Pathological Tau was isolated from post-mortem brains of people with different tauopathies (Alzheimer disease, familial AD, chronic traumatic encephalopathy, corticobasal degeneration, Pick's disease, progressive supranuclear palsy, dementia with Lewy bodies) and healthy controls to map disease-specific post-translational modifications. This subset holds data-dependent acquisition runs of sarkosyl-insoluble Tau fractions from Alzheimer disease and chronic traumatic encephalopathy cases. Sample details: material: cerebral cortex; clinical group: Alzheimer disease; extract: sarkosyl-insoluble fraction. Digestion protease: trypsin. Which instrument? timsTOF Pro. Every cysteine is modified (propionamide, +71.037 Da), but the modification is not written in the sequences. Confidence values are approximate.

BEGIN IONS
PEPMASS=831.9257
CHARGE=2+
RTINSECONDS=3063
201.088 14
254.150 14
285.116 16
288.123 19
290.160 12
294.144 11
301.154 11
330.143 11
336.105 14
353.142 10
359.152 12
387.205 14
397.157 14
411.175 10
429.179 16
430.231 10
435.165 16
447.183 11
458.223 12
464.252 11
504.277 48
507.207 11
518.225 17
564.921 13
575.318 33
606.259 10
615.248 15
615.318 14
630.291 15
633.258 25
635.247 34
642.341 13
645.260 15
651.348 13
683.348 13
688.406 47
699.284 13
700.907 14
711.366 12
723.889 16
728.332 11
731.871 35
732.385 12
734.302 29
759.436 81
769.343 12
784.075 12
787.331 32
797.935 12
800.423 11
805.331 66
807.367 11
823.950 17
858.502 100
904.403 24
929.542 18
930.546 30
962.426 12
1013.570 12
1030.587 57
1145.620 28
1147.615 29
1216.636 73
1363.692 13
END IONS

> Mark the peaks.
b2 (201.088); internal ASGN (330.143); b4-H2O (429.179); b4 (447.183); y5 (504.277); b5 (518.225); y6 (575.318); b6-H2O (615.248); b6 (633.258); y7 (688.406); y15^2 (731.871); b7 (734.302); y8 (759.436); b8-H2O (787.331); b8 (805.331); y9 (858.502); b9 (904.403); y10 (929.542); y11-NH3 (1013.570); y11 (1030.587); y12 (1145.620); y13 (1216.636); y14 (1363.692)

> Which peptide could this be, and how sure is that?
  AEVM(ox)ADTAVALASGNVK | 99%

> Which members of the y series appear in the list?
y5, y6, y7, y8, y9, y10, y11, y12, y13, y14 and y15.

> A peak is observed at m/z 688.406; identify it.
m/z 688.406 = y7; the last 7 residues (LASGNVK), charge 1+.